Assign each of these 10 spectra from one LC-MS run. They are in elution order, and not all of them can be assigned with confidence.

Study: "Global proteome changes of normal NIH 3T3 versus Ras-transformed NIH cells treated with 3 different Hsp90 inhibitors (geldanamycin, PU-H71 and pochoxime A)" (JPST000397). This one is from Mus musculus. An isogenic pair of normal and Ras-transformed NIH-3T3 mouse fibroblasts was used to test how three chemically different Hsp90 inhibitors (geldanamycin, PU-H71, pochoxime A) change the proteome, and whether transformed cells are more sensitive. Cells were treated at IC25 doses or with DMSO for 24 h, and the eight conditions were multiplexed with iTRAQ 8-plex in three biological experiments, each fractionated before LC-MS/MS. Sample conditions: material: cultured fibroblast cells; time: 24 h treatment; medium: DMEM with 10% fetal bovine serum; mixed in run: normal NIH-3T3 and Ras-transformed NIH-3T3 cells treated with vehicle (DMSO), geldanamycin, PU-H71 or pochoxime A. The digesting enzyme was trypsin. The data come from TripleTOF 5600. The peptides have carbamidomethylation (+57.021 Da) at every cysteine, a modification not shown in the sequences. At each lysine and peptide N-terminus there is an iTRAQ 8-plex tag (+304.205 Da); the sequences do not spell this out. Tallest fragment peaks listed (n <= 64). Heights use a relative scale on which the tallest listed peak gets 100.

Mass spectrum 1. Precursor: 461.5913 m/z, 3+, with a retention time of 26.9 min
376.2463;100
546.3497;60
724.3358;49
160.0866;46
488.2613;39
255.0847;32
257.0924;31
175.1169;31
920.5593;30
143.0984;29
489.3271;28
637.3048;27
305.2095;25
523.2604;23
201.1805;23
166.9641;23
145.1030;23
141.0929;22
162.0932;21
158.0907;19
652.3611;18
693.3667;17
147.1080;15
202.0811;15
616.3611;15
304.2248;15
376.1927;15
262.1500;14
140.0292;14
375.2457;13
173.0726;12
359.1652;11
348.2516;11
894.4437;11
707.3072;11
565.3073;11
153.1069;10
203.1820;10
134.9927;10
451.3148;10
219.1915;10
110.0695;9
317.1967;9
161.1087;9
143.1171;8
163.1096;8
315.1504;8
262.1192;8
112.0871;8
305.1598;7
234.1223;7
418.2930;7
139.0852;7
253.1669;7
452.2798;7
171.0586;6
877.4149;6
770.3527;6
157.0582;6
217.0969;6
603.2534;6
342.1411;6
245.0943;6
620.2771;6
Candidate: ALGLSNFNSR
Estimated probability: 99%
Mods: only the fixed ones
Assigned peaks: 175.1169 y_1 +R, 262.1500 y_2 +S, 376.1927 y_3 +N, 523.2604 y_4 +F, 637.3048 y_5 +N, 724.3358 y_6 +S, 894.4437 y_8 +GL, 376.2463 b_1 +A, 489.3271 b_2 +L, 546.3497 b_3 +G, 158.0907 y_1-17, 359.1652 y_3-17, 620.2771 y_5-17, 707.3072 y_6-17, 877.4149 y_8-17, 348.2516 a_1, 112.0871 immonium R-17, 305.2095 tag ion

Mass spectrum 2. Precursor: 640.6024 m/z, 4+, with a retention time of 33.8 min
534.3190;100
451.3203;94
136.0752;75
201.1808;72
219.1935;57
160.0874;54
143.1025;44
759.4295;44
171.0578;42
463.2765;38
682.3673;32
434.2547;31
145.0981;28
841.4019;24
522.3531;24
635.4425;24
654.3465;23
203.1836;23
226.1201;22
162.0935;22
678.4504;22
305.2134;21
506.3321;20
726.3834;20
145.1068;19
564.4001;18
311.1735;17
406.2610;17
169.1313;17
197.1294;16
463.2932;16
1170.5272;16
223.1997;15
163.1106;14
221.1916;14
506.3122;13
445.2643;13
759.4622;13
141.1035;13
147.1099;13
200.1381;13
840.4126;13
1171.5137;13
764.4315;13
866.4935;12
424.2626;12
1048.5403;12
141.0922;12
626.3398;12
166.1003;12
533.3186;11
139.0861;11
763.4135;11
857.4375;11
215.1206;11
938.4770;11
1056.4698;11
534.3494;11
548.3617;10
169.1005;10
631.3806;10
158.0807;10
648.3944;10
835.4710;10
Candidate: TGAPQYGSYGTAPVNLNIK
Estimated probability: 90%
Mods: only the fixed ones
Assigned peaks: 451.3203 y_1 +K, 564.4001 y_2 +I, 678.4504 y_3 +N, 406.2610 b_1 +T, 463.2765 b_2 +G, 534.3190 b_3 +A, 631.3806 b_4 +P, 759.4295 b_5 +Q, 445.2643 b_2-18, 1048.5403 b_8-18, 506.3321 a_3, 226.1201 GAP internal, 311.1735 PVN internal, 136.0752 immonium Y, 305.2134 tag ion

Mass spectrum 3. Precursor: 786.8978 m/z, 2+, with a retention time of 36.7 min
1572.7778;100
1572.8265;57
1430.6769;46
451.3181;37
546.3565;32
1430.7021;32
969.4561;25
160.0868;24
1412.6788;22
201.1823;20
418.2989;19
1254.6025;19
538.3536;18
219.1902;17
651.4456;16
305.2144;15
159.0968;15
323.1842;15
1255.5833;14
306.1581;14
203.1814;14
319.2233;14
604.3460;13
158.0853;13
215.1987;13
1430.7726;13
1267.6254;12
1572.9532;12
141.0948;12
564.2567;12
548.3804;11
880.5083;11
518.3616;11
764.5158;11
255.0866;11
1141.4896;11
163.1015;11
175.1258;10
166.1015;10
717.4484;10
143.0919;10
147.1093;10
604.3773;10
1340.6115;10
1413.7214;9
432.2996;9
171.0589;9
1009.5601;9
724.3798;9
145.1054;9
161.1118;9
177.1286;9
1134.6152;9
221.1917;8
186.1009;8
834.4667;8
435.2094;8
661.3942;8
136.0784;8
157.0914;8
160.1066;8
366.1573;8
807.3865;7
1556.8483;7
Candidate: VAELYEEEMR
Estimated probability: 90%
Mods: only the fixed ones
Assigned peaks: 306.1581 y_2 +MR, 435.2094 y_3 +E, 717.4484 b_4, 880.5083 b_5 +Y, 1009.5601 b_6 +E, 1267.6254 b_8 +EE, 136.0784 immonium Y, 305.2144 tag ion

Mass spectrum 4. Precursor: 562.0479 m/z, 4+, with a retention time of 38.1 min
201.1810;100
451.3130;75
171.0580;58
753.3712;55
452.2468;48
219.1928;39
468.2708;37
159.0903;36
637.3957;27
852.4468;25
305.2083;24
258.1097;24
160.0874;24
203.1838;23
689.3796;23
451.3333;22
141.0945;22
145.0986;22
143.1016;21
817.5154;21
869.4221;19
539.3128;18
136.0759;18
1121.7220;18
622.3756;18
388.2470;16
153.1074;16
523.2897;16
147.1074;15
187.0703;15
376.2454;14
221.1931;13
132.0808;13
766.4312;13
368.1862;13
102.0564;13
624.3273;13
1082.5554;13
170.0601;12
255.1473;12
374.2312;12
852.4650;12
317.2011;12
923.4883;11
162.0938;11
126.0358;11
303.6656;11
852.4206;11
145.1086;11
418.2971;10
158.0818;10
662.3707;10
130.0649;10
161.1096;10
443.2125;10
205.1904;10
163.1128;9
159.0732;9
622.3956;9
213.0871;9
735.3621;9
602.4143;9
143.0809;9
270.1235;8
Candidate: M(ox)ATEVAADALGEEWK
Estimated probability: 99%
Mods: oxidation on M1
Assigned peaks: 451.3130 y_1 +K, 637.3957 y_2 +W, 766.4312 y_3 +E, 452.2468 b_1 +M(ox), 523.2897 b_2 +A, 624.3273 b_3 +T, 753.3712 b_4 +E, 852.4468 b_5 +V, 923.4883 b_6 +A, 689.3796 b_4-64, 735.3621 b_4-18, 258.1097 AAD internal, 159.0903 immonium W

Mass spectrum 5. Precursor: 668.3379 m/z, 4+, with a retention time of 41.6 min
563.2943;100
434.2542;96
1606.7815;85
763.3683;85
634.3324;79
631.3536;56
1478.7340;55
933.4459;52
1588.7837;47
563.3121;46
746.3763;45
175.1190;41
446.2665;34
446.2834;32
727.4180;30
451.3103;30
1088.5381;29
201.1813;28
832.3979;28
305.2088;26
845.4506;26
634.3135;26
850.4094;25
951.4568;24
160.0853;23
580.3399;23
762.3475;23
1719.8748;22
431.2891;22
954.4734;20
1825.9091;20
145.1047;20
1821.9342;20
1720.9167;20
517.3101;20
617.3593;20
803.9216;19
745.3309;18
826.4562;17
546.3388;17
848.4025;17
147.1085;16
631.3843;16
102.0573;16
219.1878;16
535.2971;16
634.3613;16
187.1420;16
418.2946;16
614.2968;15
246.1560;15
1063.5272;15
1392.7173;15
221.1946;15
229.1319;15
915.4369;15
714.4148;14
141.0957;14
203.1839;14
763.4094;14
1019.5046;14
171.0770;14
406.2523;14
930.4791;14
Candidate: EEAESTLQSFRQDVDNASLAR
Estimated probability: 99%
Mods: only the fixed ones
Assigned peaks: 175.1190 y_1 +R, 246.1560 y_2 +A, 446.2665 y_4 +SL, 517.3101 y_5 +A, 631.3536 y_6 +N, 746.3763 y_7 +D, 845.4506 y_8 +V, 1088.5381 y_10 +QD, 1478.7340 y_13 +SFR, 1606.7815 y_14 +Q, 1719.8748 y_15 +L, 954.4734 y_17^2+ +ST, 434.2542 b_1 +E, 563.2943 b_2 +E, 634.3324 b_3 +A, 763.3683 b_4 +E, 850.4094 b_5 +S, 951.4568 b_6 +T, 1825.9091 b_13, 229.1319 y_2-17, 614.2968 y_11-17^2+, 1588.7837 y_14-18, 832.3979 b_5-18, 933.4459 b_6-18, 406.2523 a_1, 535.2971 a_2

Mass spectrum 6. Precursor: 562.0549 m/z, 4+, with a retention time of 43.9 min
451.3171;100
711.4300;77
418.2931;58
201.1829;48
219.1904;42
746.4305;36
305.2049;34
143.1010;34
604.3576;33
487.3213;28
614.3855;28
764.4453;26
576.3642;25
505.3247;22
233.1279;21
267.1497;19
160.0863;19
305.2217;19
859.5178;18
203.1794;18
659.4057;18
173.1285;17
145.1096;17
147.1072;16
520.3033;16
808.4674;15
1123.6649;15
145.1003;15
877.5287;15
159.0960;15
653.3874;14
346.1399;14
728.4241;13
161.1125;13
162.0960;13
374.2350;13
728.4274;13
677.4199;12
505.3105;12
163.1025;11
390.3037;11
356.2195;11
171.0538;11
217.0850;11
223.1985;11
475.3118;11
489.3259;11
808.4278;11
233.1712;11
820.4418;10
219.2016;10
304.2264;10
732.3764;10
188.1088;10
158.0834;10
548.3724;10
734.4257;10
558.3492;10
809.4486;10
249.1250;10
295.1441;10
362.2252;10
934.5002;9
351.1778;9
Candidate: ISATSIFFESM(ox)PYK
Estimated probability: 99%
Mods: oxidation on M11
Assigned peaks: 451.3171 y_1 +K, 614.3855 y_2 +Y, 711.4300 y_3 +P, 356.2195 y_3^2+, 418.2931 b_1 +I, 505.3247 b_2 +S, 576.3642 b_3 +A, 677.4199 b_4 +T, 764.4453 b_5 +S, 877.5287 b_6 +I, 732.3764 y_9-18^2+, 487.3213 b_2-18, 558.3492 b_3-18, 659.4057 b_4-18, 746.4305 b_5-18, 859.5178 b_6-18, 390.3037 a_1, 548.3724 a_3, 267.1497 FF-28 internal, 295.1441 FF internal

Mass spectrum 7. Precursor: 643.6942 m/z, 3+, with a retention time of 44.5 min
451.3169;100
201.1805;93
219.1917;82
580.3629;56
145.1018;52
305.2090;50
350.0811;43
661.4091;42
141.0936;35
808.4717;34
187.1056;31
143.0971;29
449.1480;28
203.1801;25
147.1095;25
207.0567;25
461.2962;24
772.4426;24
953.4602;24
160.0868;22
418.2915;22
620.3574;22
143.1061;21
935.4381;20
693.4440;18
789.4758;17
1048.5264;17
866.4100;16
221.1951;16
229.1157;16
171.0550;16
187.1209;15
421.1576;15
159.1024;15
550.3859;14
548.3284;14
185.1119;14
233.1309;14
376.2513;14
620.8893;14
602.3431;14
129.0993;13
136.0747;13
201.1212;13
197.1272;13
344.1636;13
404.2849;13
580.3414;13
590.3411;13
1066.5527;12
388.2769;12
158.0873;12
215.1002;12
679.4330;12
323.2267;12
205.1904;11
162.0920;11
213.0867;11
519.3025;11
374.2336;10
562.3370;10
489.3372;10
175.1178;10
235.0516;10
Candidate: SLDMDSIIAEVK
Estimated probability: 80%
Assigned peaks: 451.3169 y_1 +K, 550.3859 y_2 +V, 679.4330 y_3 +E, 620.3574 b_3 +SLD, 866.4100 b_5 +MD, 953.4602 b_6 +S, 1066.5527 b_7 +I, 661.4091 y_3-18, 602.3431 b_3-18, 935.4381 b_6-18, 1048.5264 b_7-18

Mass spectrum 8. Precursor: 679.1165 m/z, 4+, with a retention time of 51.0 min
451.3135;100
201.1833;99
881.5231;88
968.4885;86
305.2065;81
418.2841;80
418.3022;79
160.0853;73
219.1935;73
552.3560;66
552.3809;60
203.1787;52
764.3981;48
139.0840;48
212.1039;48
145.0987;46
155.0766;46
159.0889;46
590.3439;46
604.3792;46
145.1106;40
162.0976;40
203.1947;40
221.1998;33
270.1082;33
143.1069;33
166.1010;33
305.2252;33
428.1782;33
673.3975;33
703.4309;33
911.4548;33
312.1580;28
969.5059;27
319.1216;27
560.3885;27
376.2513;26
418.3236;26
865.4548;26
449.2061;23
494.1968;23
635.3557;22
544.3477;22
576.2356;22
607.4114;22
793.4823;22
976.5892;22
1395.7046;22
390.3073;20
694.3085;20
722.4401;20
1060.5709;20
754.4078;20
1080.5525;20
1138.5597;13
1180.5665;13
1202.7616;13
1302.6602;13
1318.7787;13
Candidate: IWCFGPDGTGPNILTDITK
Estimated probability: 95%
Mods: only the fixed ones
Assigned peaks: 451.3135 y_1 +K, 552.3560 y_2 +T, 881.5231 y_5 +TDI, 1318.7787 y_9, 418.3022 b_1 +I, 604.3792 b_2 +W, 764.3981 b_3 +C, 911.4548 b_4 +F, 968.4885 b_5 +G, 1180.5665 b_7 +PD, 976.5892 y_6-18, 270.1082 GPD internal, 159.0889 immonium W

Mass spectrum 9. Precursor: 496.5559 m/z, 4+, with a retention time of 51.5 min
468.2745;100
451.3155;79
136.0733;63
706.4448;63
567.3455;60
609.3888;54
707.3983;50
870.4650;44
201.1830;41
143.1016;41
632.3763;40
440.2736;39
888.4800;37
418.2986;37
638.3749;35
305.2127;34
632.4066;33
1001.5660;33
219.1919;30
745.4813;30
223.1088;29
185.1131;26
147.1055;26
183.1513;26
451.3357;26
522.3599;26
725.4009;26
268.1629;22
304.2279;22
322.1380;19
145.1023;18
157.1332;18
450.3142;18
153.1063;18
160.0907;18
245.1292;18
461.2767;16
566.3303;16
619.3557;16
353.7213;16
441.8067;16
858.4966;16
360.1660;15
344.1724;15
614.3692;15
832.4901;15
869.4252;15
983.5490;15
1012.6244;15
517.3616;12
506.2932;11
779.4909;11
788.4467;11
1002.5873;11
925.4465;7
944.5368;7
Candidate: LVDLPLGLPFYK
Estimated probability: 80%
Assigned peaks: 451.3155 y_1 +K, 614.3692 y_2 +Y, 858.4966 y_4 +PF, 418.2986 b_1 +L, 517.3616 b_2 +V, 745.4813 b_4 +DL, 1012.6244 b_7 +PLG, 506.2932 y_6-17^2+, 136.0733 immonium Y, 305.2127 tag ion

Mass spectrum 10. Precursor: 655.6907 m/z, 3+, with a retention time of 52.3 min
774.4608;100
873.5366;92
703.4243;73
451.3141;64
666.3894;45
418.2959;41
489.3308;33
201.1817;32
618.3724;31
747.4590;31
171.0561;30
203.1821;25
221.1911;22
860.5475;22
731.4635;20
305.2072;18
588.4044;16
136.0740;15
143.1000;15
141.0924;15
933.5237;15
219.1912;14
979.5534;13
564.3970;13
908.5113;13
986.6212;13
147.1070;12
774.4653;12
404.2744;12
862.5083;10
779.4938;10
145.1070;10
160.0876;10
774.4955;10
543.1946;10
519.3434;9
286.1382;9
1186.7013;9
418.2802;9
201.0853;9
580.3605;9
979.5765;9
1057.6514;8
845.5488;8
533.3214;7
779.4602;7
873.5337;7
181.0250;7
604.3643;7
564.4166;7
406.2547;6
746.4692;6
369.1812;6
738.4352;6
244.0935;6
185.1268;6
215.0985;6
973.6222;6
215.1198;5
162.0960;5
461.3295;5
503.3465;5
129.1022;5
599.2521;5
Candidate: VVDLMAYMASKE
Estimated probability: 90%
Mods: only the fixed ones
Assigned peaks: 580.3605 y_2 +KE, 738.4352 y_4 +AS, 404.2744 b_1 +V, 503.3465 b_2 +V, 618.3724 b_3 +D, 731.4635 b_4 +L, 862.5083 b_5 +M, 933.5237 b_6 +A, 136.0740 immonium Y